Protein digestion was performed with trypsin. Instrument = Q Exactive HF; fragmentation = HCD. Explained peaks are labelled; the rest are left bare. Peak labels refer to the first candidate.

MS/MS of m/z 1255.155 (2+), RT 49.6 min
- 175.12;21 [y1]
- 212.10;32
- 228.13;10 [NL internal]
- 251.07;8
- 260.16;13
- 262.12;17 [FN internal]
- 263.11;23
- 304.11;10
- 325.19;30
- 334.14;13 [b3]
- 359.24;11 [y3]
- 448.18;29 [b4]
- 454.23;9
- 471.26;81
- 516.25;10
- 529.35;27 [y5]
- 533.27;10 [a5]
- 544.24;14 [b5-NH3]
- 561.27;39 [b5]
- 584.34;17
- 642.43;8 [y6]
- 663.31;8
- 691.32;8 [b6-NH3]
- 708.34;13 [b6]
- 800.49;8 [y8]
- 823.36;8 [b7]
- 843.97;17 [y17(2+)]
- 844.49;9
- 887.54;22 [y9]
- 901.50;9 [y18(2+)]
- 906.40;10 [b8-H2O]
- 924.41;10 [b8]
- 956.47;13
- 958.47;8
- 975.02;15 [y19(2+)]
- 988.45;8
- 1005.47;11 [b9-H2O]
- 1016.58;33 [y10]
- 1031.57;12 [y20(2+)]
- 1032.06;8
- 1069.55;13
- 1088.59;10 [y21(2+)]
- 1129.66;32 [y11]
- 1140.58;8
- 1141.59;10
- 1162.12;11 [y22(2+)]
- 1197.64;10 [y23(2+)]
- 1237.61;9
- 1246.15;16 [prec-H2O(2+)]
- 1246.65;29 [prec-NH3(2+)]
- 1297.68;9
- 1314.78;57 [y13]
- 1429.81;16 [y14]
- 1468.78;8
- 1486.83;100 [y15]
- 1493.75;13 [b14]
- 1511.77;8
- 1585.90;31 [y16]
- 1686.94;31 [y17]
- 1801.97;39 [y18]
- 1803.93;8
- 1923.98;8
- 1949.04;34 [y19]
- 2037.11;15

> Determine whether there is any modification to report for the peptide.
The answer is no.

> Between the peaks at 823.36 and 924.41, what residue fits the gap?
The observed gap, 101.05, agrees with the residue mass of threonine (T), 101.05.

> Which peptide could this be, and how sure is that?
{"DAFNLFDTVGDGKIESSAIGLALR": 0.99}